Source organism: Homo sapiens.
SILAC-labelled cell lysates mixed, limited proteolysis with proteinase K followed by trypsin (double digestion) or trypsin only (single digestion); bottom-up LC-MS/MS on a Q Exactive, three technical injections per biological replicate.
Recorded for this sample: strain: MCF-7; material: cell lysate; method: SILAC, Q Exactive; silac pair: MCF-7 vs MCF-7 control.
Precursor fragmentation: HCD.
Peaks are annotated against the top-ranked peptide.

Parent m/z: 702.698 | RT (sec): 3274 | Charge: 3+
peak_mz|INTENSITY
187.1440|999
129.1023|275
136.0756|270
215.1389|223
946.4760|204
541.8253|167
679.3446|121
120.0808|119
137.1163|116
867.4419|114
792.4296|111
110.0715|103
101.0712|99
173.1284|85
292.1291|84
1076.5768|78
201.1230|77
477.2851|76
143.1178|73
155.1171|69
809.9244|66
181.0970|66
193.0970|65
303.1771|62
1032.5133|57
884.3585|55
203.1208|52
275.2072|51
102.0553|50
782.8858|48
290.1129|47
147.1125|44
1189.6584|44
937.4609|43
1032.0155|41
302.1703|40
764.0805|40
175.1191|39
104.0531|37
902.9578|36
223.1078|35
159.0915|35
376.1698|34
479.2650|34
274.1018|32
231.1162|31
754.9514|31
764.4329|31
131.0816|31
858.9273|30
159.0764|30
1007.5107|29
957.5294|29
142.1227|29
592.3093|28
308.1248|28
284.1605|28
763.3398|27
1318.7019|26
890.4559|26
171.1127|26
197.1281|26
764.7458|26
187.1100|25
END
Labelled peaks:
147.1125	y1 +K
275.2072	y2 +K
477.2851	y4 +AM
592.3093	y5 +D
679.3446	y6 +S
792.4296	y7 +I
1076.5768	y10 +GNI
1189.6584	y11 +I
1318.7019	y12 +E
809.9244	y15^2 +GDK
867.4419	y16^2 +N[Deamidated]
902.9578	y17^2 +A
946.4760	y18^2 +S
215.1389	b2 +TI
302.1703	b3 +S
129.1023	y1-H2O
858.9273	y16-NH3^2
937.4609	y18-H2O^2
197.1281	b2-H2O
284.1605	b3-H2O
187.1440	a2
131.0816	internal SA-CO
143.1178	internal IG-CO
159.0764	internal SA
171.1127	internal IG
173.1284	internal IS-CO
201.1230	internal IS
274.1018	internal SAN[Deamidated]
102.0553	Imm-E
104.0531	Imm-M
First choice: TISAN[Deamidated]GDKEIGNIISDAMKK, 0.99
Formula: C88H152N24O33S; Calculated mass: 2105.0674 Da; Explained intensity: 60%; Cleavages seen: 13 of 19; Observed mass: 2105.072 Da; Order taken from the database: T1-I2, G6-K8, G11-I13, A17-M18